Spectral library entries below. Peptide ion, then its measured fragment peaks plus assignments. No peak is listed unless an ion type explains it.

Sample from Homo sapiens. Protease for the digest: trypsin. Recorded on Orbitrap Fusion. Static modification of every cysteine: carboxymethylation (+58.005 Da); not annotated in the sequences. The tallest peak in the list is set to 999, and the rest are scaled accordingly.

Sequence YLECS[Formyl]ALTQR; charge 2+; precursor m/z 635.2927
136.076 (625) = immonium Y, 175.120 (74) = y1, 215.140 (47) = internal LT, 243.135 (52) = internal LE, 249.161 (872) = a2
277.157 (257) = b2, 286.153 (25) = y2-NH3, 303.180 (51) = y2, 387.202 (23) = y3-NH3, 404.229 (165) = y3
406.201 (46) = b3, 517.313 (97) = y4, 588.350 (66) = y5, 685.368 (22) = y6-H2O, 703.379 (188) = y6
864.395 (531) = y7, 975.425 (111) = y8-H2O, 993.437 (999) = y8, 1106.521 (109) = y9
Confidence: probable, 90%